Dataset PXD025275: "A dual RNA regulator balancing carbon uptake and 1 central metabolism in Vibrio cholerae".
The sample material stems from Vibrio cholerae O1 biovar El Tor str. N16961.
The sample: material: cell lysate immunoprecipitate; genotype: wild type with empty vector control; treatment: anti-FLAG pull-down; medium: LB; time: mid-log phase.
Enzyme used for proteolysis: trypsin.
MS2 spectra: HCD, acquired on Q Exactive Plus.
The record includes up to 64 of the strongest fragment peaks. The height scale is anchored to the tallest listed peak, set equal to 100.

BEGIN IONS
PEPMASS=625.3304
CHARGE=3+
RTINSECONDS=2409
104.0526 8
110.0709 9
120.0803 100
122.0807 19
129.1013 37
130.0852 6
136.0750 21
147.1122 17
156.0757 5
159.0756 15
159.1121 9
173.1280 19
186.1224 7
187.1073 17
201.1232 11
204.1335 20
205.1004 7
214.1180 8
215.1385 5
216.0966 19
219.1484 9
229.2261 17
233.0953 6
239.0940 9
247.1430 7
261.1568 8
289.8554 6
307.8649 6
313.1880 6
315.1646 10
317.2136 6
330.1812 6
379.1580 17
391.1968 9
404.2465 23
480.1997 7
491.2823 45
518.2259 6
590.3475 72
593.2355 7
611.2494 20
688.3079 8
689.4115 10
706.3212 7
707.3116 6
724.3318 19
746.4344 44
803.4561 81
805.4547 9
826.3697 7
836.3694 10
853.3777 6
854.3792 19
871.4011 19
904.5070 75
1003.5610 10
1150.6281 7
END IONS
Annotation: 147.11 (y1); 204.13 (y2); 317.21 (y3); 159.11 (y3++); 404.25 (y4); 491.28 (y5); 590.35 (y6); 689.41 (y7); 746.43 (y8); 803.46 (y9); 904.51 (y10); 1003.56 (y11); 1150.63 (y12); 233.10 (b2); 611.25 (b5); 724.33 (b6); 871.40 (b7); 129.10 (y1-H2O); 130.09 (y1-NH3); 186.12 (y2-H2O); 187.11 (y2-NH3); 593.24 (b5-H2O); 706.32 (b6-H2O); 707.31 (b6-NH3); 853.38 (b7-H2O); 854.38 (b7-NH3); 205.10 (a2); 159.08 (internal TG); 173.13 (internal VT-CO); 201.12 (internal VT); 214.12 (internal GGV); 216.10 (internal TN); 219.15 (internal FV-CO); 247.14 (internal FV); 261.16 (internal IF); 313.19 (internal GGVV); 315.16 (internal VTGG); 379.16 (internal TNY); 391.20 (internal NYI); 104.05 (imm M); 120.08 (imm F); 136.08 (imm Y)
Candidate peptides:
#1 MTTNYIFVTGGVVSSLGK (99%)
Modified residues: none
Elemental formula: C84H136N20O26S
Calculated mass: 1872.9655 Da
Mass error: +2.0 ppm
Cleavages seen: 14 of 17
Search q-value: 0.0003
From protein: CTP synthase (pyrG, Q9KPC4)
Protein positions: 1-18
Neutral mass: 1872.969 Da
Stretches of unproven order: M1-T2, T3-Y5